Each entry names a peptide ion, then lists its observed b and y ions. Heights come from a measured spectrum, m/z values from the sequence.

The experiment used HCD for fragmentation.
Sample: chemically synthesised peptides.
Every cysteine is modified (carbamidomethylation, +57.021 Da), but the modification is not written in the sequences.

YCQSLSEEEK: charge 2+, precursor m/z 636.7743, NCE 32
mz 147.113 abund 12 (y1)
mz 276.155 abund 21 (y2)
mz 324.101 abund 72 (b2)
mz 405.198 abund 14 (y3)
mz 452.160 abund 10 (b3)
mz 534.241 abund 13 (y4)
mz 539.192 abund 4 (b4)
mz 555.243 abund 21 (y9(2+))
mz 621.273 abund 58 (y5)
mz 734.357 abund 31 (y6)
mz 821.389 abund 100 (y7)
mz 949.447 abund 82 (y8)
mz 1109.478 abund 26 (y9)

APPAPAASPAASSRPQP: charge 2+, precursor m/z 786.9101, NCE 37
mz 169.097 abund 75 (b2)
mz 266.150 abund 85 (b3)
mz 337.187 abund 35 (b4)
mz 341.182 abund 6 (y3)
mz 434.240 abund 5 (b5)
mz 455.741 abund 4 (y9(2+))
mz 497.283 abund 2 (y4)
mz 499.257 abund 1 (y10(2+))
mz 505.277 abund 6 (b6)
mz 570.294 abund 3 (y12(2+))
mz 576.314 abund 3 (b7)
mz 584.315 abund 3 (y5)
mz 618.820 abund 12 (y13(2+))
mz 654.339 abund 2 (y14(2+))
mz 663.346 abund 2 (b8)
mz 671.347 abund 7 (y6)
mz 702.865 abund 7 (y15(2+))
mz 742.384 abund 8 (y7)
mz 751.392 abund 54 (y16(2+))
mz 813.421 abund 7 (y8)
mz 910.474 abund 57 (y9)
mz 997.506 abund 29 (y10)
mz 1068.543 abund 18 (y11)
mz 1139.580 abund 16 (y12)
mz 1236.633 abund 100 (y13)
mz 1307.670 abund 17 (y14)
mz 1404.723 abund 61 (y15)

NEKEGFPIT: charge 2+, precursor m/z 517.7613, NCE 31
mz 120.066 abund 36 (y1)
mz 233.150 abund 4 (y2)
mz 244.093 abund 10 (b2)
mz 330.202 abund 19 (y3)
mz 353.164 abund 7 (b6(2+))
mz 372.188 abund 2 (b3)
mz 401.690 abund 14 (b7(2+))
mz 477.271 abund 2 (y4)
mz 501.230 abund 5 (b4)
mz 558.252 abund 5 (b5)
mz 705.320 abund 100 (b6)
mz 791.430 abund 10 (y7)
mz 802.373 abund 4 (b7)
mz 915.457 abund 8 (b8)
mz 920.472 abund 1 (y8)

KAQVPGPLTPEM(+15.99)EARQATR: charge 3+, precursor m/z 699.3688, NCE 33
mz 175.119 abund 18 (y1)
mz 200.139 abund 18 (b2)
mz 328.198 abund 18 (b3)
mz 347.204 abund 2 (y3)
mz 351.704 abund 3 (y6(2+))
mz 427.266 abund 38 (b4)
mz 475.262 abund 3 (y4)
mz 489.743 abund 3 (y8(2+))
mz 581.341 abund 2 (b6)
mz 602.791 abund 5 (y10(2+))
mz 653.314 abund 2 (y11(2+))
mz 702.401 abund 3 (y6)
mz 758.383 abund 5 (y13(2+))
mz 786.894 abund 8 (y14(2+))
mz 831.443 abund 2 (y7)
mz 835.420 abund 100 (y15(2+))
mz 884.954 abund 7 (y16(2+))
mz 948.983 abund 2 (y17(2+))
mz 984.502 abund 7 (y18(2+))

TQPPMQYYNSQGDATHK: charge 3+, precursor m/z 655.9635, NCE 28
mz 230.114 abund 25 (b2)
mz 284.172 abund 3 (y2)
mz 385.219 abund 1 (y3)
mz 422.201 abund 1 (y8(2+))
mz 456.257 abund 3 (y4)
mz 628.305 abund 6 (y6)
mz 683.318 abund 1 (b6)
mz 756.363 abund 1 (y7)
mz 820.362 abund 6 (y14(2+))
mz 843.396 abund 3 (y8)
mz 846.381 abund 1 (b7)
mz 868.888 abund 100 (y15(2+))
mz 957.438 abund 3 (y9)
mz 1120.502 abund 1 (y10)

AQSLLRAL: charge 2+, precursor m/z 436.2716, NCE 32
mz 132.102 abund 1 (y1)
mz 200.103 abund 20 (b2)
mz 203.139 abund 1 (y2)
mz 287.135 abund 3 (b3)
mz 335.206 abund 1 (b6(2+))
mz 359.240 abund 10 (y3)
mz 472.324 abund 20 (y4)
mz 585.408 abund 16 (y5)
mz 672.440 abund 100 (y6)
mz 800.499 abund 1 (y7)

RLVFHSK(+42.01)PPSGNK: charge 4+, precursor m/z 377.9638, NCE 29
mz 147.113 abund 23 (y1)
mz 261.156 abund 10 (y2)
mz 270.192 abund 3 (b2)
mz 300.161 abund 3 (y6(2+))
mz 304.180 abund 2 (b7(3+))
mz 318.177 abund 22 (y3)
mz 327.198 abund 19 (b5(2+))
mz 369.261 abund 11 (b3)
mz 370.714 abund 17 (b6(2+))
mz 405.209 abund 41 (y4)
mz 455.767 abund 100 (b7(2+))
mz 502.262 abund 18 (y5)
mz 504.293 abund 13 (b8(2+))
mz 516.329 abund 27 (b4)
mz 653.388 abund 15 (b5)
mz 740.420 abund 16 (b6)
mz 910.526 abund 3 (b7)

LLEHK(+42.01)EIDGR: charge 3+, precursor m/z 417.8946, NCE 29
mz 175.119 abund 16 (y1)
mz 227.175 abund 9 (b2)
mz 232.140 abund 97 (y2)
mz 347.167 abund 44 (y3)
mz 448.733 abund 100 (y7(2+))
mz 460.251 abund 30 (y4)
mz 513.254 abund 21 (y8(2+))
mz 569.796 abund 61 (y9(2+))
mz 589.294 abund 53 (y5)
mz 759.400 abund 72 (y6)
mz 792.425 abund 13 (b6)
mz 896.458 abund 15 (y7)